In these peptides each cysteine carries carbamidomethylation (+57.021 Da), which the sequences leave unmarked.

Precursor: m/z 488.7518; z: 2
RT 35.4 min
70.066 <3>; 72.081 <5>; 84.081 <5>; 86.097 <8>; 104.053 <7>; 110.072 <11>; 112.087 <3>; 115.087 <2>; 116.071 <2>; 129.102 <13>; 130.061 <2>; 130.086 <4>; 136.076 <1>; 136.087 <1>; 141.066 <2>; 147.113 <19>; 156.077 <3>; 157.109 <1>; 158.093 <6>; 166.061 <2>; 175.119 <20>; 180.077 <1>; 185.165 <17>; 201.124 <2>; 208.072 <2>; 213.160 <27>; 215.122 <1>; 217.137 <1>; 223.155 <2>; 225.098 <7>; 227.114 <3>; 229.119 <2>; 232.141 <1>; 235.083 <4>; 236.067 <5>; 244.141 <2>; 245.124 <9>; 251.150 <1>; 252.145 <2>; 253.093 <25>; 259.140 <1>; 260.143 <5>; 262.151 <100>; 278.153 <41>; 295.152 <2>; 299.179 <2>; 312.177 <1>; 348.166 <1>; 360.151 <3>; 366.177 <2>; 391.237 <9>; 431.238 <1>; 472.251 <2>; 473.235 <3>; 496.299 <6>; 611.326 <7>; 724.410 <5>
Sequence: DHIDAIHR (very strong)
Chemical formula: C41H65N15O13
Error: +0.4 ppm
Explained intensity: 26%
Backbone bonds with an ion: 6 of 7
Residues whose order the peaks leave open: A5-I6
Assignments:
m/z 175.119: y1
m/z 312.177: y2
m/z 496.299: y4
m/z 611.326: y5
m/z 724.410: y6
m/z 431.238: y7++
m/z 253.093: b2
m/z 366.177: b3
m/z 157.109: y1-H2O
m/z 158.093: y1-NH3
m/z 295.152: y2-NH3
m/z 235.083: b2-H2O
m/z 348.166: b3-H2O
m/z 225.098: a2
m/z 86.097: immonium L/I
m/z 110.072: immonium H
m/z 112.087: immonium R-NH3

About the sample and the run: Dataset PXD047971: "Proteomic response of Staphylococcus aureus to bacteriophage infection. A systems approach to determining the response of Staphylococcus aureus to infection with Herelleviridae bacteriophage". The specimen is from Staphylococcus aureus. Sample conditions: strain: SA191REV (sequence type 239); material: cells; medium: LB. Digestion enzyme: trypsin. The mass spectrometer was Q Exactive HF.